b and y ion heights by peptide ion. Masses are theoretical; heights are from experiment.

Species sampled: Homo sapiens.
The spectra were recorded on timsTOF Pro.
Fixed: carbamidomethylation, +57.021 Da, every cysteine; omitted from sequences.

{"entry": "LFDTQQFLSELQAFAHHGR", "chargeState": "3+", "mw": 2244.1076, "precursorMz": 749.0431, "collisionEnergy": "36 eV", "mzs": [261.160, 369.199, 376.187, 462.233, 477.234, 506.258, 577.295, 583.297, 605.293, 626.813, 683.355, 724.364, 733.352, 756.889, 795.401, 820.918, 884.948, 923.459, 935.471, 992.985, 993.504, 1209.579, 1252.618, 1512.771], "intensities": [64, 34, 55, 18, 45, 39, 30, 71, 27, 70, 82, 54, 44, 100, 63, 78, 43, 46, 48, 55, 67, 7, 29, 7], "ion": ["b2", "y3", "b3", "y8++", "b4", "y4", "y5", "y10++", "b5", "y11++", "y12++", "y6", "b6", "y13++", "y7", "y14++", "y15++", "y8", "y16++", "y17++", "b8", "b10", "y11", "y13"]}

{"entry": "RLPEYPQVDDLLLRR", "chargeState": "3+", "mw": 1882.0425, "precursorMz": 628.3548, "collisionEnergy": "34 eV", "mzs": [335.740, 496.288, 659.351, 694.388, 807.436, 854.973, 863.978, 884.462, 900.526, 1127.653, 1213.585], "intensities": [79, 40, 44, 74, 93, 88, 93, 50, 100, 32, 43], "ion": ["y5++", "b4", "b5", "y11++", "y13++", "b14++", "y14++", "b7", "y7", "y9", "b10"]}

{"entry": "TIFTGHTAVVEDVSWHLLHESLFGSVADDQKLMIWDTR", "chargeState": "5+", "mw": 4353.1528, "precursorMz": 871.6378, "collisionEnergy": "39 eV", "mzs": [276.167, 415.214, 636.317, 657.336, 690.357, 821.397, 867.928, 928.489, 934.482, 1062.576, 1156.600, 1174.571, 1271.627], "intensities": [28, 100, 64, 34, 43, 47, 100, 48, 58, 40, 39, 30, 47], "ion": ["y2", "b8++", "b12++", "b6", "y5", "y6", "y15++", "b9", "y7", "y8", "b11", "y20++", "b12"]}

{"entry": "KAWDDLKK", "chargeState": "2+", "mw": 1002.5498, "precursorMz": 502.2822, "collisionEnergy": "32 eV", "mzs": [275.208, 388.292, 501.246, 616.273, 618.346, 804.425, 857.452, 875.462], "intensities": [100, 18, 39, 21, 22, 30, 16, 16], "ion": ["y2", "y3", "b4", "b5", "y5", "y6", "b7", "y7"]}

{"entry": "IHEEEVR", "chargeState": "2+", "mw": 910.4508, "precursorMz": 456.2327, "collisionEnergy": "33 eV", "mzs": [274.187, 380.193, 403.230, 532.273, 798.374], "intensities": [42, 40, 48, 100, 55], "ion": ["y2", "b3", "y3", "y4", "y6"]}

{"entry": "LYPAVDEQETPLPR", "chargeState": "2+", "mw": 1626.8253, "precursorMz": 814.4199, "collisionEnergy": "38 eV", "mzs": [482.309, 544.313, 583.356, 712.399, 788.383, 840.457, 969.500, 1084.527, 1146.531, 1254.632, 1351.685, 1356.668], "intensities": [100, 74, 72, 54, 76, 38, 50, 71, 37, 70, 45, 48], "ion": ["y4", "b5", "y5", "y6", "b7", "y7", "y8", "y9", "b10", "y11", "y12", "b12"]}

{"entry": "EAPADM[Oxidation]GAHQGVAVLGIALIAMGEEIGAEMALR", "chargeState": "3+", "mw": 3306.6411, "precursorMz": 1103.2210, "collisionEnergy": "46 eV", "mzs": [689.329, 747.382, 852.922, 860.466, 966.006, 989.508, 1095.556, 1118.551, 1175.573, 1306.613, 1350.611, 1463.695, 1490.734], "intensities": [100, 51, 44, 72, 81, 18, 45, 26, 26, 44, 44, 14, 29], "ion": ["y13++", "y7", "b18++", "y8", "b20++", "y9", "b23++", "y10", "y11", "y12", "b14", "b15", "y14"]}

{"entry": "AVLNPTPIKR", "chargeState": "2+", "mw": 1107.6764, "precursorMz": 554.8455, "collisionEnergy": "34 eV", "mzs": [284.197, 398.240, 513.351, 614.398, 711.451, 825.494, 938.578], "intensities": [40, 67, 59, 70, 32, 100, 23], "ion": ["b3", "b4", "y4", "y5", "y6", "y7", "y8"]}